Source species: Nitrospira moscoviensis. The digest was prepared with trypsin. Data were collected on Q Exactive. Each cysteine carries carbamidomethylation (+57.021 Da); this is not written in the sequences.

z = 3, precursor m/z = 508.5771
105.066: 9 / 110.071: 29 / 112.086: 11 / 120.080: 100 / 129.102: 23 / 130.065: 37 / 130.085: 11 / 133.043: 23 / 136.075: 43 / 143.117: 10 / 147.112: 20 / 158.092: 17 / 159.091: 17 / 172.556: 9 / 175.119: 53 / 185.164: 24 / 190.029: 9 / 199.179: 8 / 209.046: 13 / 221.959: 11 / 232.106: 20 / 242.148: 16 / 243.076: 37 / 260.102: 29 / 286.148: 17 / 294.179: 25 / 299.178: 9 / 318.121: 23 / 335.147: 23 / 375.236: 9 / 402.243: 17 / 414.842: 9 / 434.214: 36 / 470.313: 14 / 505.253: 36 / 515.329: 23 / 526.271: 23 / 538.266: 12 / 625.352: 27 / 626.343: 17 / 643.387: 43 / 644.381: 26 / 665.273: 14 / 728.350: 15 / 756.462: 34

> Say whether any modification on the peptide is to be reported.
None.

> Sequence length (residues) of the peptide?
Number of residues: 13.

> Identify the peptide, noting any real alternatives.
AGLHFVFSCAVCR (very high, 99%)

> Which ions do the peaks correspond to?
110.07 is imm H, 112.09 is imm R-NH3, 120.08 is imm F, 133.04 is imm C(cam), 158.09 is y1-NH3, 175.12 is y1, 242.15 is b3, 318.12 is y2-NH3, 335.15 is y2, 434.21 is y3, 505.25 is y4, 526.27 is b5, 625.35 is b6, 665.27 is y5

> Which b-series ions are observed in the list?
b3, b5 and b6.

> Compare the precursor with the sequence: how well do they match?
The error is -5.1 ppm relative to the theoretical m/z of 508.5797.